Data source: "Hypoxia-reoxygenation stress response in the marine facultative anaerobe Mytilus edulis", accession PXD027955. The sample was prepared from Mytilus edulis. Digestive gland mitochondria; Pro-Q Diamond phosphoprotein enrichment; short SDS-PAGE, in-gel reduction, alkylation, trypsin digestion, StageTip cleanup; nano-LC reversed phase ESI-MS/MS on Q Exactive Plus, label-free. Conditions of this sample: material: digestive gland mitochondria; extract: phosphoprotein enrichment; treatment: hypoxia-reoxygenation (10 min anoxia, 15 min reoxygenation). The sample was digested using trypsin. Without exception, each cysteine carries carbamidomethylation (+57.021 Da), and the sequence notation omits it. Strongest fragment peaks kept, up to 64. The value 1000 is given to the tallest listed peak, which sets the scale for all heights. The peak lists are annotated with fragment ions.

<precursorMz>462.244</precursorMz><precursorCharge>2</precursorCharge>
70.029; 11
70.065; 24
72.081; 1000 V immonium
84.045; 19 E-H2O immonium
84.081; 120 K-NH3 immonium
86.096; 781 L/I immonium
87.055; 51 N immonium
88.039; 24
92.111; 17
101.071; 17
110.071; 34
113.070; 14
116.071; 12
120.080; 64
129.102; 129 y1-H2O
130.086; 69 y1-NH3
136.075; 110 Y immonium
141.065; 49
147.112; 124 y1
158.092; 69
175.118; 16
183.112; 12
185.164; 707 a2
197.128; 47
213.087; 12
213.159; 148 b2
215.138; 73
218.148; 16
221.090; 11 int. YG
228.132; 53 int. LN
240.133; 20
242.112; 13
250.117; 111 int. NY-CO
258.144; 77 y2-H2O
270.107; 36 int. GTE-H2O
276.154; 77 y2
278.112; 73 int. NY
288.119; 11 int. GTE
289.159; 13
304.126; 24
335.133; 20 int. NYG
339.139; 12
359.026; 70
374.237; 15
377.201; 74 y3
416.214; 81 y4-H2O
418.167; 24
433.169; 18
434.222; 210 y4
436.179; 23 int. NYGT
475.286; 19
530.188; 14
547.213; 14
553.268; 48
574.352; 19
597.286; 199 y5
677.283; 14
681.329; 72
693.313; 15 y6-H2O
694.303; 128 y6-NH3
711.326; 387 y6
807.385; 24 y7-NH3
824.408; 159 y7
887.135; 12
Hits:
#1 VLNYGTEK - secure, 99%
Mods: none | Chemical formula: C41H66N10O14 | Theoretical neutral mass: 922.4760 Da | Bond coverage: 7 of 7 | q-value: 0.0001 | From protein: Microtubule-associated protein futsch,Electromotor neuron-associated protein 2 (MEDL_48354, A0A8S3TQ29) | Location: 79-86 | Measured neutral mass: 922.473 Da